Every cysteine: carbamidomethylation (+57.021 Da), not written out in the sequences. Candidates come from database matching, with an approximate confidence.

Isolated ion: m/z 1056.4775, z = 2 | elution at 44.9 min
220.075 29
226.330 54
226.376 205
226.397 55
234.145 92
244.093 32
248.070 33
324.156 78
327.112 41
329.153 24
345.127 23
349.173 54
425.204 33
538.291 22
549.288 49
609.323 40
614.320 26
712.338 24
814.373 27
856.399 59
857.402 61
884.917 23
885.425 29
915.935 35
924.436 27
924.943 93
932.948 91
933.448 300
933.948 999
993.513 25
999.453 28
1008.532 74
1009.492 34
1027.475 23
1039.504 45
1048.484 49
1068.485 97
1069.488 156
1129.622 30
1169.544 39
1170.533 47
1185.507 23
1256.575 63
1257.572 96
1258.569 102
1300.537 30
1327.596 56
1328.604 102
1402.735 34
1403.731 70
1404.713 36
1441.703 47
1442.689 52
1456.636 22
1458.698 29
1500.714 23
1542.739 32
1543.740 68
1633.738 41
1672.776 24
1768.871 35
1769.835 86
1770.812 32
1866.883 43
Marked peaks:
y2: 234.145
y3: 349.173
y5: 549.288
y6: 712.338
y10: 1068.485
y11: 1169.544
y12: 1256.575
y13: 1327.596
y18^2+: 932.948
b2: 248.070
b3: 345.127
b8: 856.399
y18-NH3^2+: 924.436
b3-H2O: 327.112
a2: 220.075
b8 isotope: 857.402
y12 isotope: 1257.572
y12 2nd isotope: 1258.569
Best candidate: CSPPETLASTPDSGYSIDSK, probability 99%
PTMs: only the fixed ones; Theoretical neutral mass: 2110.9365 Da; Error: +1.9 ppm; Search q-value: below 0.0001; Measured neutral mass: 2110.940 Da; Residues whose order the peaks leave open: C1-S2, P4-L7, P11-G14, S16-I17, S19-K20

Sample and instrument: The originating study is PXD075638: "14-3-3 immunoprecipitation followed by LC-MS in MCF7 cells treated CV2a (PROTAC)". The specimen is from Homo sapiens. Conditions of this sample: strain: MCF7; material: cells; extract: pan-14-3-3 immunoprecipitation. Proteolysis was carried out with trypsin. Setup: Orbitrap Exploris 480, HCD.